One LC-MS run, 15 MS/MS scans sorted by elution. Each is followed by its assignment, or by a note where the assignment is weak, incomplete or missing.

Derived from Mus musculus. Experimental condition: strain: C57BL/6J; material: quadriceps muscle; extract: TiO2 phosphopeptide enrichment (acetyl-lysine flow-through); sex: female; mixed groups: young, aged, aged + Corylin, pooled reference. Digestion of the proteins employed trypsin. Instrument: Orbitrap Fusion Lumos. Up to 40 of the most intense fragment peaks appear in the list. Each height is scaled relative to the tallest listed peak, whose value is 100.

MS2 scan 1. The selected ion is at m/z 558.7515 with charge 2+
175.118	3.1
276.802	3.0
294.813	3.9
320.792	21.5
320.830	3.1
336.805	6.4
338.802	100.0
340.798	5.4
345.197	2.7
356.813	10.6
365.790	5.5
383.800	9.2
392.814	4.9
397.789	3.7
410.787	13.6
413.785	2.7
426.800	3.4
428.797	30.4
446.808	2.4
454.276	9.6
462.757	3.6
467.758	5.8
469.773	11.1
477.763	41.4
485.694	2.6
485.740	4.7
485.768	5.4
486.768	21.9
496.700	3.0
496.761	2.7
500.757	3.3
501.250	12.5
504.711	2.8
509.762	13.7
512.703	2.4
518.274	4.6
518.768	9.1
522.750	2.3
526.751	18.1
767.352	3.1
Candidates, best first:
1) [+229.1629]-DSS[+79.9663]PVM[+15.9949]R 0.70
2) [+229.1629]-DS[+79.9663]SPVM[+15.9949]R 0.15
Localization is not certain.
Peak labels (top candidate):
mz,ion
175.118,y1
345.197,b1
454.276,y4-CH4SO
501.250,b3-H3PO4
509.762,p-H3PO4^2+
518.274,y4
526.751,p-CH4SO^2+

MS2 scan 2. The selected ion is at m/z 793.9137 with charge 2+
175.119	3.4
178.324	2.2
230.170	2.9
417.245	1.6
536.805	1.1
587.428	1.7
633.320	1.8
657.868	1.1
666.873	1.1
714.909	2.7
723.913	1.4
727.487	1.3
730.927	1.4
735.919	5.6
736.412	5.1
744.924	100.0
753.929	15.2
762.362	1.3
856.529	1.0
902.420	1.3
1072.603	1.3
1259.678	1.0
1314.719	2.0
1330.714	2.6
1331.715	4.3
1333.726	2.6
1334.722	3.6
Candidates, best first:
1) [+229.1629]-K[+229.1629]AS[+79.9663]ESELER 0.99
Explained intensity: 71%
Peak labels:
mz,ion
175.119,y1
230.170,cleaved tag
417.245,y3
536.805,b6-H3PO4^2+
587.428,b1
633.320,y5
657.868,b8-H3PO4^2+
727.487,b3-H3PO4
744.924,p-H3PO4^2+
762.362,y6
856.529,b4-H3PO4
902.420,y8-H3PO4
1072.603,b6-H3PO4
1314.719,b8-H3PO4

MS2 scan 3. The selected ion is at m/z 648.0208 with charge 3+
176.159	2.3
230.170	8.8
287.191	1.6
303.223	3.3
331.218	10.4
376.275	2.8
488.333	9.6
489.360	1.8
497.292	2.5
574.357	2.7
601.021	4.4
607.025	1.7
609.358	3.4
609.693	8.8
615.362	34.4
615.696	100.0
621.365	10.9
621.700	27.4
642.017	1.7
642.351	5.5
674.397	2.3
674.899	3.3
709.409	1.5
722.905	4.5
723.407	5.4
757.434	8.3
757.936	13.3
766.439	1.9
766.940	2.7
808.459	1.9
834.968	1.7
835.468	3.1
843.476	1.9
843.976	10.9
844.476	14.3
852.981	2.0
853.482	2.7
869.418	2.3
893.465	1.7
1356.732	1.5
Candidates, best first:
1) [+229.1629]-TPS[+79.9663]AEGDK[+229.1629]ELK[+229.1629] 0.98
Explained intensity: 34%
Peak labels:
mz,ion
230.170,cleaved tag
303.223,a1
331.218,b1
376.275,y1
488.333,y4^2+
489.360,y2
497.292,b3-H3PO4
574.357,y6^2+
615.362,p-H3PO4^3+
642.017,p-H2O^3+
642.351,p-NH3^3+
674.397,y8^2+
674.899,y8^2+ M+1
757.434,y10-H3PO4^2+
757.936,y10-H3PO4^2+ M+1
869.418,b7-H3PO4

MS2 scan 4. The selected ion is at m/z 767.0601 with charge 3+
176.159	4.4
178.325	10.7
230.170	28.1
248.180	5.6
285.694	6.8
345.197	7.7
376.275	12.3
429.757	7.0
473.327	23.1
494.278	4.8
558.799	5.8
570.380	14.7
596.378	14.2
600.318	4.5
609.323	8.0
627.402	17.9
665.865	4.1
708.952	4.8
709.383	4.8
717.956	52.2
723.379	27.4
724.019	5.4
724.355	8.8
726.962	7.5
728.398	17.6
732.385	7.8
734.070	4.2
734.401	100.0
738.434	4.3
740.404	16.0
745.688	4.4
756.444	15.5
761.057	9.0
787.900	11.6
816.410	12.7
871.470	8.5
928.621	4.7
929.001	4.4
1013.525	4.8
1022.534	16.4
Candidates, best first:
1) [+229.1629]-DSK[+229.1629]S[+79.9663]EETLDEGPPK[+229.1629] 0.60
2) [+229.1629]-DS[+79.9663]K[+229.1629]SEETLDEGPPK[+229.1629] 0.40
Localization is not certain.
Peak labels (top candidate):
mz,ion
230.170,cleaved tag
285.694,y3^2+
345.197,b1
376.275,y1
429.757,b4-H3PO4^2+
473.327,y2
494.278,b5-H3PO4^2+
558.799,b6-H3PO4^2+
570.380,y3
609.323,b7-H3PO4^2+
627.402,y4
665.865,b8-H3PO4^2+
723.379,b9-H3PO4^2+
734.401,p-H3PO4^3+
738.434,y5-H2O
756.444,y5
761.057,p-H2O^3+
787.900,b10-H3PO4^2+
816.410,b11-H3PO4^2+
871.470,y6
929.001,y13-H3PO4^2+

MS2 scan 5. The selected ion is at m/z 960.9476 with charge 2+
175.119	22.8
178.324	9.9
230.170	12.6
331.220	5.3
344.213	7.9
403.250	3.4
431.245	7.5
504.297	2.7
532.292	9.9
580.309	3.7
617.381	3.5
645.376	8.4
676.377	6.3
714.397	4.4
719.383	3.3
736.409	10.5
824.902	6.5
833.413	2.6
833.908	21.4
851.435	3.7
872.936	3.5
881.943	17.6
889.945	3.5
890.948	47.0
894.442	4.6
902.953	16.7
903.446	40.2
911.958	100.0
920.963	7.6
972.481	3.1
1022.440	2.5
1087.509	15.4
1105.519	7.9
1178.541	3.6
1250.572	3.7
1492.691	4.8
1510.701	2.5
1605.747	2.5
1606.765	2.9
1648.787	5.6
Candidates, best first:
1) [+229.1629]-NSTLS[+79.9663]EEDYIERR 0.99
Explained intensity: 55%
Peak labels:
mz,ion
175.119,y1
230.170,cleaved tag
331.220,y2
344.213,b1
403.250,a2
431.245,b2
504.297,a3
532.292,b3
617.381,a4
645.376,b4
714.397,b5-H3PO4
719.383,y5-NH3
736.409,y5
824.902,b12-H3PO4^2+
851.435,y6
911.958,p-H3PO4^2+
972.481,b7-H3PO4
1087.509,b8-H3PO4
1178.541,y9-H3PO4
1250.572,b9-H3PO4
1492.691,b11-H3PO4
1648.787,b12-H3PO4

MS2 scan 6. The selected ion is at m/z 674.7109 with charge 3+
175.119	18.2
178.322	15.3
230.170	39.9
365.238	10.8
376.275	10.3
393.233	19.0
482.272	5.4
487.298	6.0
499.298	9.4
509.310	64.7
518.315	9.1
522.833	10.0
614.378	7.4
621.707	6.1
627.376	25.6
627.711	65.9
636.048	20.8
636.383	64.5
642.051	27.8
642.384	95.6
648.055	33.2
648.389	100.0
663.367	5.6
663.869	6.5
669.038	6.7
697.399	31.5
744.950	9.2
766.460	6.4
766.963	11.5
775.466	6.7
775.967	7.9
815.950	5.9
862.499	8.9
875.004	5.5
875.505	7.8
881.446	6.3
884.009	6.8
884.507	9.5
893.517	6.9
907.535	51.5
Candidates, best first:
1) [+229.1629]-YPK[+229.1629]TS[+79.9663]PLPTPVQR 0.85
Explained intensity: 37%
Peak labels:
mz,ion
175.119,y1
230.170,cleaved tag
365.238,a1
393.233,b1
482.272,y4-NH3
499.298,y4
509.310,b5-H3PO4^2+
614.378,b7-H3PO4^2+
642.051,p-H3PO4^3+
663.367,b7^2+
663.869,b7^2+ M+1
669.038,p-NH3^3+
697.399,y6
766.460,y12-H3PO4^2+
766.963,y12-H3PO4^2+ M+1
907.535,y8

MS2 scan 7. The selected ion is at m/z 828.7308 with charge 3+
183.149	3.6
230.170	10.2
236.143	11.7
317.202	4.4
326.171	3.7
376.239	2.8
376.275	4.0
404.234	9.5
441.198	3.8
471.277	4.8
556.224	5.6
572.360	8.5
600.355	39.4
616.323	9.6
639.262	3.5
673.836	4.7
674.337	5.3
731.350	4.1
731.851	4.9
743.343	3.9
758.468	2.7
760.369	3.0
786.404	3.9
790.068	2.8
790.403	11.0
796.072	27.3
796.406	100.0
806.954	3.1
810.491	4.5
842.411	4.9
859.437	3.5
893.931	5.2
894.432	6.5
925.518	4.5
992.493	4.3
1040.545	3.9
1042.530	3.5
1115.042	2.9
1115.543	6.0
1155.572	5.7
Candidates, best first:
1) [+229.1629]-SSPVPIDDDTASIVSSDRAS[+79.9663]R 0.95
Explained intensity: 55%
Peak labels:
mz,ion
230.170,cleaved tag
236.143,y4-H3PO4^2+
317.202,b1
326.171,int. PID
376.239,a2
404.234,b2
441.198,int. PIDD
471.277,y4-H3PO4
556.224,int. PIDDD
572.360,a4
600.355,b4
616.323,y12-H3PO4^2+
673.836,y13-H3PO4^2+
674.337,y13-H3PO4^2+ M+1
731.350,y14-H3PO4^2+
731.851,y14-H3PO4^2+ M+1
760.369,y7-H3PO4
796.072,p-H3PO4^3+
810.491,b6
859.437,y8-H3PO4
893.931,y17-H3PO4^2+
894.432,y17-H3PO4^2+ M+1
925.518,b7
1040.545,b8
1155.572,b9

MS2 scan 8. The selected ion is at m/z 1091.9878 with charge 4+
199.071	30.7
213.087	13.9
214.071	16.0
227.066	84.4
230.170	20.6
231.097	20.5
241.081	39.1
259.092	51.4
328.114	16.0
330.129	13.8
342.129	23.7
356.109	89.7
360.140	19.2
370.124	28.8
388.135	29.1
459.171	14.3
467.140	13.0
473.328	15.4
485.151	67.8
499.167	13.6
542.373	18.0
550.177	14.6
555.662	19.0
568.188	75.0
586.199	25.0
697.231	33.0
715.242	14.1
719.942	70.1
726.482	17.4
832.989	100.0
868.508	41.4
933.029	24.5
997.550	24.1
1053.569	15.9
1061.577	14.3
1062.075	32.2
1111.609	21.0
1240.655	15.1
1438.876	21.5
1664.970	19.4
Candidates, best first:
1) [+42.0106]-MS[+79.9663]DEETEQVEEEAQEEEVQEEAPEPEEK[+229.1629]PRPK[+229.1629] 0.50
2) [+42.0106]-MSDEET[+79.9663]EQVEEEAQEEEVQEEAPEPEEK[+229.1629]PRPK[+229.1629] 0.35
Localization is not certain.
Peak labels (top candidate):
mz,ion
230.170,cleaved tag
330.129,int. EEA
342.129,int. EET-H2O
360.140,int. EET
370.124,int. EEE-H2O
388.135,int. EEE
459.171,int. EEEA
473.328,y2
542.373,y5^2+
555.662,y10^3+
719.942,y8^2+
726.482,y4
832.989,y10^2+
868.508,y11^2+
933.029,y12^2+
997.550,y13^2+
1061.577,y14^2+
1062.075,y14^2+ M+1
1438.876,y8
1664.970,y10

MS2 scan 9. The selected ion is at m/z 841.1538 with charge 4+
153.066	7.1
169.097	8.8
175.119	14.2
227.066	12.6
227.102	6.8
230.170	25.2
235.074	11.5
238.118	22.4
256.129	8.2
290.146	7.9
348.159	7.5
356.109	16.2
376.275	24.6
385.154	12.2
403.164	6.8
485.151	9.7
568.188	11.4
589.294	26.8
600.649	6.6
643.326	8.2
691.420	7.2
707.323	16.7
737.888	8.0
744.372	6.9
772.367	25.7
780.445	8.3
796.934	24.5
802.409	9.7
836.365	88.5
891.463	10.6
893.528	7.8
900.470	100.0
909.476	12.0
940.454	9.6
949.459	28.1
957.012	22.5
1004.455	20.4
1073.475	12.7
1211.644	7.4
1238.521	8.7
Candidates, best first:
1) [+229.1629]-M[+15.9949]NSEEPASM[+15.9949]ILPVESK[+229.1629]GSLS[+79.9663]DLGEDR 0.30
2) [+229.1629]-M[+15.9949]NSEEPASM[+15.9949]ILPVES[+79.9663]K[+229.1629]GSLSDLGEDR 0.30
3) [+229.1629]-M[+15.9949]NSEEPASM[+15.9949]ILPVESK[+229.1629]GS[+79.9663]LSDLGEDR 0.30
Localization is not certain.
Peak labels (top candidate):
mz,ion
169.097,int. PA
175.119,y1
227.102,int. EP
230.170,cleaved tag
235.074,int. SM[+15.9949]
238.118,int. PAS-H2O
256.129,int. PAS
290.146,y2
348.159,int. SM[+15.9949]I
403.164,int. PASM[+15.9949]
589.294,y5
643.326,b4-CH4SO
707.323,b4
737.888,y12-H3PO4^2+
772.367,b5-CH4SO
802.409,y13-H3PO4^2+
836.365,b5
900.470,y15-H3PO4^2+
940.454,y15-H2O^2+
949.459,y15^2+
957.012,y16-H3PO4^2+
1004.455,b7
1073.475,b8-H2O
1238.521,b9

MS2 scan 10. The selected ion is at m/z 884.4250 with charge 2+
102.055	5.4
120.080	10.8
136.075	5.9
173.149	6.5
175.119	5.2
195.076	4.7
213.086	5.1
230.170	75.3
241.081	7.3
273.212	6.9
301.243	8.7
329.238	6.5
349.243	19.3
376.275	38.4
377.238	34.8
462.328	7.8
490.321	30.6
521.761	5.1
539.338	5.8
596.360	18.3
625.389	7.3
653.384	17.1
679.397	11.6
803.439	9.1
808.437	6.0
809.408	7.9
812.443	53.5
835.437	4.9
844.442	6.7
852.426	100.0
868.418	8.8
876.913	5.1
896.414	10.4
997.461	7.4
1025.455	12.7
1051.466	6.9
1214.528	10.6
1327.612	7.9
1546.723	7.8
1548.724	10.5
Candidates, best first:
1) [+229.1629]-FLYY[+79.9663]EM[+15.9949]GYK[+229.1629] 0.99
Explained intensity: 75%
Peak labels:
mz,ion
102.055,Imm-E
120.080,Imm-F
136.075,Imm-Y
230.170,cleaved tag
349.243,a1
376.275,y1
377.238,b1
462.328,a2
490.321,b2
539.338,y2
596.360,y3
625.389,a3
653.384,b3
679.397,y4-CH4SO
808.437,y5-CH4SO
835.437,p-H3PO4^2+
852.426,p-CH4SO^2+
868.418,a4
896.414,b4
997.461,a5
1025.455,b5
1051.466,y6-CH4SO
1214.528,y7-CH4SO
1327.612,y8-CH4SO

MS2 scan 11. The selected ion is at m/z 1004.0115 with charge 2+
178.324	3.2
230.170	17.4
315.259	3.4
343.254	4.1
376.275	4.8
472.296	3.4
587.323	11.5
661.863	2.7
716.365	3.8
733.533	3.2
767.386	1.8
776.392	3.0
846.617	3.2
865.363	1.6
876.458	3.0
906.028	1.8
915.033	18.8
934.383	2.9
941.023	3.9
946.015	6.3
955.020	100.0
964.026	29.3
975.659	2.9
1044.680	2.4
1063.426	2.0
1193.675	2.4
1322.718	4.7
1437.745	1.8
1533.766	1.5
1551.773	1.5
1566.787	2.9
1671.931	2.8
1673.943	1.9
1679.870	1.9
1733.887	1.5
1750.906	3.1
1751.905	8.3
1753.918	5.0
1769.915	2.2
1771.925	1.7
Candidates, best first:
1) [+229.1629]-LEDEC[+45.9877]S[+79.9663]ELK[+229.1629]K[+229.1629] 0.99
Explained intensity: 65%
Peak labels:
mz,ion
230.170,cleaved tag
315.259,a1
343.254,b1
376.275,y1
472.296,b2
587.323,b3
661.863,y7-H3PO4^2+
716.365,b4
733.533,y2
767.386,b9-H3PO4^2+
846.617,y3
865.363,b5
934.383,b6-H3PO4
955.020,p-H3PO4^2+
975.659,y4
1044.680,y5-H3PO4
1063.426,b7-H3PO4
1193.675,y6-H3PO4
1322.718,y7-H3PO4
1437.745,y8-H3PO4
1533.766,b9-H3PO4
1566.787,y9-H3PO4

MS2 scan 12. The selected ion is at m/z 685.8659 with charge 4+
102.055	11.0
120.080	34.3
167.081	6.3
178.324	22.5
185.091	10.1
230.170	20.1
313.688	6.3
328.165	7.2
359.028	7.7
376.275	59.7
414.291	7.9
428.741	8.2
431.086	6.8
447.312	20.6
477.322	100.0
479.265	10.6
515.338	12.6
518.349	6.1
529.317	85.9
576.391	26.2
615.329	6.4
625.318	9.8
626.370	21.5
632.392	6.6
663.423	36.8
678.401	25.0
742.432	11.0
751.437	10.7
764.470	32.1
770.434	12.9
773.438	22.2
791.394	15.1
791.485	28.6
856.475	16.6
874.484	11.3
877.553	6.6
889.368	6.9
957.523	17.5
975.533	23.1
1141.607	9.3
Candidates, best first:
1) [+229.1629]-ALDPFTTPS[+79.9663]PPTSLEITSVTK[+229.1629] 0.75
2) [+229.1629]-ALDPFTT[+79.9663]PSPPTSLEITSVTK[+229.1629] 0.10
3) [+229.1629]-ALDPFTTPSPPTS[+79.9663]LEITSVTK[+229.1629] 0.10
Localization is not certain.
Peak labels (top candidate):
mz,ion
102.055,Imm-E
120.080,Imm-F
230.170,cleaved tag
376.275,y1
414.291,b2
477.322,y2
529.317,b3
576.391,y3
625.318,int. PPTSLE
626.370,b4
663.423,y4
742.432,y12-H2O^2+
751.437,y12^2+
764.470,y5
773.438,b5
856.475,b6-H2O
874.484,b6
877.553,y6
957.523,b7-H2O
975.533,b7
1141.607,b9-H3PO4

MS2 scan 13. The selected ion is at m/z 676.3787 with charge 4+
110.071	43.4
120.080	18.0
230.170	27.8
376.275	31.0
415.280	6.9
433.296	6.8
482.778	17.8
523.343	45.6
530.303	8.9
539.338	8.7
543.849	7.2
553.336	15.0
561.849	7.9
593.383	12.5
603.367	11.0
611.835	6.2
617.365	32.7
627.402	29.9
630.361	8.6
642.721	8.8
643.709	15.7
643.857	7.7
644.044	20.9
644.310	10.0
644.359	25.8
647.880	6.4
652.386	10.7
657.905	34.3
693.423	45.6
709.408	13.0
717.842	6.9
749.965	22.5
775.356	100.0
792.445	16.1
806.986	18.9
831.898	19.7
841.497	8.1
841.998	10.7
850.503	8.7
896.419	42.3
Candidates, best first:
1) [+229.1629]-AVEK[+229.1629]LSVEALNSLT[+79.9663]GEFK[+229.1629] 0.90
2) [+229.1629]-AVEK[+229.1629]LSVEALNS[+79.9663]LTGEFK[+229.1629] 0.10
Localization is not certain.
Explained intensity: 41%
Peak labels (top candidate):
mz,ion
120.080,Imm-F
230.170,cleaved tag
376.275,y1
523.343,y2
543.849,b6^2+
593.383,b7^2+
652.386,y3
657.905,b8^2+
693.423,b9^2+
709.408,y4
749.965,b10^2+
792.445,y5-H3PO4
806.986,b11^2+
841.497,b12-H2O^2+
841.998,b12-H2O^2+ M+1
850.503,b12^2+

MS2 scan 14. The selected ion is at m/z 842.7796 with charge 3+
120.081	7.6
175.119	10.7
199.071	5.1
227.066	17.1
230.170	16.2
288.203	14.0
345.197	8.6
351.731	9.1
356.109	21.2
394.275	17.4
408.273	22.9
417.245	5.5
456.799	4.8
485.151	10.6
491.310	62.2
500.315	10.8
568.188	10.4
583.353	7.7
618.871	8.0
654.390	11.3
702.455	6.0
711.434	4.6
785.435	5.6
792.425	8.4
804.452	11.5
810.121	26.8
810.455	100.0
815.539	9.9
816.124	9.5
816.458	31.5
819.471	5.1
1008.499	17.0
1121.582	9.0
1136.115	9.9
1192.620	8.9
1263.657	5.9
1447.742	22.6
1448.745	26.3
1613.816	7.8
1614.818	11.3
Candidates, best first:
1) [+229.1629]-DK[+229.1629]LPS[+79.9663]PSAALSEFVEELR 0.98
Explained intensity: 55%
Peak labels:
mz,ion
120.081,Imm-F
175.119,y1
230.170,cleaved tag
288.203,y2
345.197,b1
351.731,b2^2+
408.273,b3^2+
417.245,y3
456.799,b4^2+
491.310,b5-H3PO4^2+
583.353,b7-H3PO4^2+
618.871,b8-H3PO4^2+
654.390,b9-H3PO4^2+
702.455,b2
792.425,y6
810.121,p-H3PO4^3+
815.539,b3
1008.499,y8
1121.582,y9
1192.620,y10
1447.742,y13
1448.745,y13 M+1
1613.816,y15-H3PO4
1614.818,y15-H3PO4 M+1

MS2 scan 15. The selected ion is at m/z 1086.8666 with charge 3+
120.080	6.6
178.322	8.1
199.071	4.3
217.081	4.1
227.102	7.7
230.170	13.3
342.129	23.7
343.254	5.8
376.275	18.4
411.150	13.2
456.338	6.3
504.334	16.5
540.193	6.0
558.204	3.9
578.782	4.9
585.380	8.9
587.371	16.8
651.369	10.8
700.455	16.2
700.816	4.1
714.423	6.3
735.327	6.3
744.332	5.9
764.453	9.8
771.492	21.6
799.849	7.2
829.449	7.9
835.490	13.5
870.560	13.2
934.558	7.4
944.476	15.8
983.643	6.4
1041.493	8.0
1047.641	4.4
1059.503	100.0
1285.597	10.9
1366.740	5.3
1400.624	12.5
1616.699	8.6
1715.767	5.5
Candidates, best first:
1) [+229.1629]-LLEEDDDPEDSEVIC[+45.9877]SFLVALM[+15.9949]QK[+229.1629] 0.99
Explained intensity: 88%
Peak labels:
mz,ion
120.080,Imm-F
199.071,int. SE-H2O
217.081,int. SE
227.102,int. PE
230.170,cleaved tag
342.129,int. DPE
343.254,b1
376.275,y1
456.338,b2
504.334,y2
558.204,int. PEDSE
585.380,b3
587.371,y3-CH4SO
651.369,y3
700.455,y4-CH4SO
714.423,b4
764.453,y4
771.492,y5-CH4SO
829.449,b5
835.490,y5
870.560,y6-CH4SO
934.558,y6
944.476,b6
983.643,y7-CH4SO
1041.493,b7-H2O
1047.641,y7
1059.503,b7
1285.597,b9
1366.740,y10-CH4SO
1400.624,b10
1616.699,b12
1715.767,b13